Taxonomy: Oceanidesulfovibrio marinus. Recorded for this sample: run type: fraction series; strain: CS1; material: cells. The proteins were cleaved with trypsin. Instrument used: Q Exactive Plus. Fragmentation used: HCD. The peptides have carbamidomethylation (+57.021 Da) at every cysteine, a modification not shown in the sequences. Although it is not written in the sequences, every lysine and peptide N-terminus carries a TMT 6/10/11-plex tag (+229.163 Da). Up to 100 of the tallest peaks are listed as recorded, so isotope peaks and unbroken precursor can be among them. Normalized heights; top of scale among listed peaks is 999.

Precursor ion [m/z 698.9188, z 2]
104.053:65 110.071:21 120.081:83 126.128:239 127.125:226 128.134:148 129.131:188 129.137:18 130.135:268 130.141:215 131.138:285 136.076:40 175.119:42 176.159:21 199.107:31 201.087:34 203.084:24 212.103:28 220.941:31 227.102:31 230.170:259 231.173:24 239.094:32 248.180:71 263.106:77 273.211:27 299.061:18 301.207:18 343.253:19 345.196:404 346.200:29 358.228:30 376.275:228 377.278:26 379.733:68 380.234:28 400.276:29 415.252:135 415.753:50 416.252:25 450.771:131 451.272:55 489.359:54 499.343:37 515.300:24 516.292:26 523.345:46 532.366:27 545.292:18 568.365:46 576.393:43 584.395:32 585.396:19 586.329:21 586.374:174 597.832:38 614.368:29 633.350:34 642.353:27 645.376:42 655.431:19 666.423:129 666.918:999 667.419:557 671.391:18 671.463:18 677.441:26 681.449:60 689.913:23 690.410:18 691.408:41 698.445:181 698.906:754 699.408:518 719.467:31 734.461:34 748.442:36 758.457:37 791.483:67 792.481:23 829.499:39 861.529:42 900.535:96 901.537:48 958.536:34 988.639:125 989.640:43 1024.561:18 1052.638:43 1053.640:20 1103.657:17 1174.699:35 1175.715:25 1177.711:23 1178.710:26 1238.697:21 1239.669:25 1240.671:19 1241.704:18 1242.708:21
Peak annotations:
376.275,y1 +K
523.345,y2 +F
1052.638,y7
345.196,b1 +N[Deamidated]
515.300,b3 +GL
614.368,b4 +V
719.467,y4-CH4SO
988.639,y7-CH4SO
586.374,a4
666.918,precursor-CH4SO++
689.913,precursor-H2O++
104.053,imm(M)
120.081,imm(F)
230.170,intact tag
126.128,reporter ion
127.125,reporter ion
128.134,reporter ion
129.131,reporter ion
129.137,reporter ion
130.135,reporter ion
130.141,reporter ion
131.138,reporter ion
231.173,intact tag 13C
346.200,b1 13C
377.278,y1 13C
667.419,precursor-CH4SO++ 13C
690.410,precursor-H2O++ 13C
989.640,y7-CH4SO 13C
1053.640,y7 13C
Best candidate: N[Deamidated]GLVM[Oxidation]IFK [very strong]
PTMs: deamidation on N1 and oxidation on M5 | Error: +2.1 ppm | Neutral mass: 1395.823 Da | Residues whose order the peaks leave open: G2-L3, M5-I6